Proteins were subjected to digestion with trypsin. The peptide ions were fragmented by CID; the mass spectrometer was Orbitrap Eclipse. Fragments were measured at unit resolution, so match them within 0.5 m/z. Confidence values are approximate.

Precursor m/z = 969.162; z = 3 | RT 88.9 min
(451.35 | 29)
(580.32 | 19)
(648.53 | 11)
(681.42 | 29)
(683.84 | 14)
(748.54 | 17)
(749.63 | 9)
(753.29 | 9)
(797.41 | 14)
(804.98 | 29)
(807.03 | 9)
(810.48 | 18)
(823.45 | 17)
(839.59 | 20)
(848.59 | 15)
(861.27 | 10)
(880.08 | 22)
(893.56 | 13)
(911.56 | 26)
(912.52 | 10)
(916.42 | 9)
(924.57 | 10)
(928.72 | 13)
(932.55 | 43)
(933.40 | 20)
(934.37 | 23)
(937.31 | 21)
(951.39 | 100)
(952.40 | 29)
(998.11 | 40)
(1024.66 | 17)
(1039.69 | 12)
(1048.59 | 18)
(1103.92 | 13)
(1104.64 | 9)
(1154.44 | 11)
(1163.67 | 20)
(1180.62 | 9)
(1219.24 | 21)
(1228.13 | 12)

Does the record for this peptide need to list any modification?
The answer is yes: a TMTpro tag on the N-terminus and a TMTpro tag on K20.

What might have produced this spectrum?
[+304.2071]-SQQFDQAADAELSWITETEK[+304.2071]
Reliability: 99%

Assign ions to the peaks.
y(1) at 451.35, y(2) at 580.32, y(3) at 681.42, y(4) at 810.48, y(5) at 911.56, y(6) at 1024.66, y(14)++ at 934.37, b(8) at 1180.62, b(10)++ at 683.84, b(11)++ at 748.54, b(12)++ at 804.98, b(13)++ at 848.59, b(15)++ at 998.11, b(16)++ at 1048.59, b(19)++ at 1228.13, y(5)-H2O at 893.56, b(13)-H2O++ at 839.59, b(14)-H2O++ at 932.55, b(16)-H2O++ at 1039.69, b(19)-H2O++ at 1219.24, b(3) or b(9)++ at 648.53, b(18)++ or b(8)-NH3 at 1163.67, y(5) 13C at 912.52

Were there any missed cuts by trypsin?
No missed cleavages.

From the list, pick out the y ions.
y1, y2, y3, y4, y5, y6 and y14.